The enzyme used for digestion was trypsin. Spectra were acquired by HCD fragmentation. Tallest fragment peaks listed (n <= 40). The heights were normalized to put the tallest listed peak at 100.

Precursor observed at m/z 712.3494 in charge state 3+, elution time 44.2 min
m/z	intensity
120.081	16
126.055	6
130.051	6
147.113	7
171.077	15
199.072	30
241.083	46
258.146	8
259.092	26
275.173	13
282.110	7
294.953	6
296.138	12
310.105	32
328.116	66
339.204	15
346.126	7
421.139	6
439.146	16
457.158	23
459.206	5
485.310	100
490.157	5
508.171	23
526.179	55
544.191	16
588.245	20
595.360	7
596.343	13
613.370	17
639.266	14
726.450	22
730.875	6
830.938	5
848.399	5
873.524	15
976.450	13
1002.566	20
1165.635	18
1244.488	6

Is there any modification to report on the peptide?
The answer is no.

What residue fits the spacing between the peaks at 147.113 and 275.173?
Observed difference: 128.060. Matching residue: glutamine (Q). Residue mass: 128.059.

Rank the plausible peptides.
#1 ESEESIGTHYEFLQPLQK (very high, 99%)

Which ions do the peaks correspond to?
y(1) 147.113
y(2) 275.173
y(4) 485.310
y(5) 613.370
y(6) 726.450
y(7) 873.524
y(8) 1002.566
y(9) 1165.635
y(14)(2+) 830.938
b(3) 346.126
y(2)-NH3 258.146
y(5)-NH3 596.343
b(2)-H2O 199.072
b(3)-H2O 328.116
b(4)-H2O 457.158
b(5)-H2O 544.191
internal EE-H2O 241.083
internal EE 259.092
internal GTH 296.138
internal LQP 339.204
imm(F) 120.081

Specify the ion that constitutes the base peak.
What appears at m/z 485.310 is y(4), namely the last 4 residues (PLQK), charge 1+.